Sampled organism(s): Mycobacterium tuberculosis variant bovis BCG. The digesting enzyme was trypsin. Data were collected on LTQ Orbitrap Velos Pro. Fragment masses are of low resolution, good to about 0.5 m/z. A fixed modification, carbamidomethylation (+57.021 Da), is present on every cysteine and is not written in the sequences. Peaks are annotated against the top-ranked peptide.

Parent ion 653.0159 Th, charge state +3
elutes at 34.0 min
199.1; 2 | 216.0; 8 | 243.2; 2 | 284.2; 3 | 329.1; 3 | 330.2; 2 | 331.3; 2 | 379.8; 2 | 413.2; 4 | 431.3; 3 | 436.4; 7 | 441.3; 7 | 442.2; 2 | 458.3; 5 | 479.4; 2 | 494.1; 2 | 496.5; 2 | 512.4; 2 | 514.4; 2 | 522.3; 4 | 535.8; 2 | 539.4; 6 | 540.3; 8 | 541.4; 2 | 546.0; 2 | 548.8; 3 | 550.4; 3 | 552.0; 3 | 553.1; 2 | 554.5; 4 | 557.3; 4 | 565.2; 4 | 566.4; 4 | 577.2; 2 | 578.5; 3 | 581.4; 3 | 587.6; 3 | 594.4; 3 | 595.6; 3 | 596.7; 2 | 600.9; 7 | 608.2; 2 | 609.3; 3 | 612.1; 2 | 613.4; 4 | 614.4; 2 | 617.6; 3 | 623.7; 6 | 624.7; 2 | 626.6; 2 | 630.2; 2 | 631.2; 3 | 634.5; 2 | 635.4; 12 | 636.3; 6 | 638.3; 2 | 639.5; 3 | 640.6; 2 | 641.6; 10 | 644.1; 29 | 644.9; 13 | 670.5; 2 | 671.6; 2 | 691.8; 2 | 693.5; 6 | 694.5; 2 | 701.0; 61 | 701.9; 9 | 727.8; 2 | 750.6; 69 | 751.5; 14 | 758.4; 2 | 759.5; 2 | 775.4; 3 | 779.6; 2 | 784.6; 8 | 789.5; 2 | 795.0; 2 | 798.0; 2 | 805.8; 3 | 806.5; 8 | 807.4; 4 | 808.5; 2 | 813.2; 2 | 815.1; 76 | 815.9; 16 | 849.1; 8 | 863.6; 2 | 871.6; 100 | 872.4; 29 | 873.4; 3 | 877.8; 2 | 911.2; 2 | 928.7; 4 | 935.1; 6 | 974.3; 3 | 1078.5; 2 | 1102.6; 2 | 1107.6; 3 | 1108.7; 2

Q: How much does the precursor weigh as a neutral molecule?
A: 1956.026 Da; that is (m/z − 1.00728) times 3.

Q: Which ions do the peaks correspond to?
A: 431.3 [y3 +QRK] | 758.4 [y6 +PDD] | 550.4 [y9(2+) +LDL] | 701.0 [y12(2+) +LST] | 750.6 [y13(2+) +V] | 815.1 [y14(2+) +E] | 928.7 [y16(2+) +NL] | 216.0 [b2 +TN] | 329.1 [b3 +L] | 458.3 [b4 +E] | 557.3 [b5 +V] | 635.4 [y11-H2O(2+)] | 644.1 [y11(2+) or y5-NH3] | 871.6 [y15(2+) or y7]

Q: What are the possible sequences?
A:
1) TNLEVLSTLDLPDDQRK [secure, 99%]

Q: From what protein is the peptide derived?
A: Sensor-type histidine kinase PrrB (prrB, P9WGK7), residues 251 to 267.

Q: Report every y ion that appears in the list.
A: y3, y6, y9, y12, y13, y14 and y16.

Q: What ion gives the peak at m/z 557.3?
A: The peak at m/z 557.3 comes from b5, that is, the first 5 residues (TNLEV), charge 1+.